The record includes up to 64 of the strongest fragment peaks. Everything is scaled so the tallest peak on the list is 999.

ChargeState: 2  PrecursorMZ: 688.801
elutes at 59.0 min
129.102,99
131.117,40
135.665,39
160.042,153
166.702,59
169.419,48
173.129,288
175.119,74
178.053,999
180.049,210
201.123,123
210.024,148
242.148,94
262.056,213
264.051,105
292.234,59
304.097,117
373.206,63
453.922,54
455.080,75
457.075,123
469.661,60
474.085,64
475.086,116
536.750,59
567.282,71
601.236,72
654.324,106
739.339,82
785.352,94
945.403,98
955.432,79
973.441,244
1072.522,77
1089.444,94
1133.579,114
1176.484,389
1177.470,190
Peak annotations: 175.119 y1 +R, 567.282 y5, 654.324 y6 +S, 785.352 y7 +M, 945.403 y8 +C[Carbamidomethyl], 1089.444 y10 +GS, 1176.484 y11 +S, 201.123 b2 +TV, 173.129 a2
Assignment: TVSGSC[Carbamidomethyl]MSTGFSR (prob. 0.99)
Modifications: carbamidomethylation on C6
Calculated monoisotopic mass: 1375.5860 Da
Bond coverage: 7 of 12
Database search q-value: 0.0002
Source protein: BRCA1-A complex subunit Abraxas 1 (ABRAXAS1, Q6UWZ7)
Protein's organism: Homo sapiens
Neutral mass: 1375.587 Da

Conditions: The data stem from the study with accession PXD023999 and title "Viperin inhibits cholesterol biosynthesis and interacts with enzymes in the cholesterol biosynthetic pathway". Source species: Homo sapiens. Sample details: strain: HEK293T; material: cells; genotype: 3x-FLAG empty vector; treatment: anti-FLAG pull-down; extract: anti-FLAG immunoprecipitation. Protein cleavage by trypsin. Instrument and fragmentation method: Orbitrap Fusion, HCD.